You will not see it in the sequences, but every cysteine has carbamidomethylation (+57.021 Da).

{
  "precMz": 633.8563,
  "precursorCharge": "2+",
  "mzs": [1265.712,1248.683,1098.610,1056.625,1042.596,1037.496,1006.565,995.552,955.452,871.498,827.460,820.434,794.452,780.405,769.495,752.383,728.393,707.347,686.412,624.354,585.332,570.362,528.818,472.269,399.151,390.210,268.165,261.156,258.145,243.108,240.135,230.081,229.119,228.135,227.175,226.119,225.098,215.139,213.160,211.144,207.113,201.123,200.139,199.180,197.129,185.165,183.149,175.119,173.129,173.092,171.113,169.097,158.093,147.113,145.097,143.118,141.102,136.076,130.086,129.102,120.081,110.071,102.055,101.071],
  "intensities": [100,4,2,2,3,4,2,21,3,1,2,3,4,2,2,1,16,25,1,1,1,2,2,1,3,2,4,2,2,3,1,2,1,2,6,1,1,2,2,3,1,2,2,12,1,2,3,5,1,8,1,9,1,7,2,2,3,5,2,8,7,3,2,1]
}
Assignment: PADDVAKPLVNK
How sure: 90%
Chemical formula: C56H95N15O18; Calculated mass: 1265.6980 Da; Cleavages seen: 7 of 11; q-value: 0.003; Specificity: one end was not made by the enzyme; Order taken from the database: A6-K7, P8-V10
Ion assignments:
- y1-H2O, 129.102
- y1-NH3, 130.086
- a2, 141.102
- y1, 147.113
- b2, 169.097
- y2, 261.156
- b4, 399.151
- y5, 570.362
- y11²⁺, 585.332
- y7, 769.495
- b10, 1006.565
- y10, 1098.610

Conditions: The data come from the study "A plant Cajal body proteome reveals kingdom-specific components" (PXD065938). The sample originates from Nicotiana benthamiana. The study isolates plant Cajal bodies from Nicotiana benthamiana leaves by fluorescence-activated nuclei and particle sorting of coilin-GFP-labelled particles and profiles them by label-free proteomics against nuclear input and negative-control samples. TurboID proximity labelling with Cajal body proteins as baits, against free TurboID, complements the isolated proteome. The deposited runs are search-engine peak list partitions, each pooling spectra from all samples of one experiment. Conditions of this sample: material: leaf nuclear fractions and isolated Cajal bodies; extract: fluorescence-activated sorted nuclei and particles, crosslink reversed; method: label-free, Orbitrap Exploris 480, top20 HCD; pooled peak list. Digestion enzyme: trypsin. These are deconvoluted peaks, so an ion of higher charge, the precursor included, can appear at its 1+ m/z.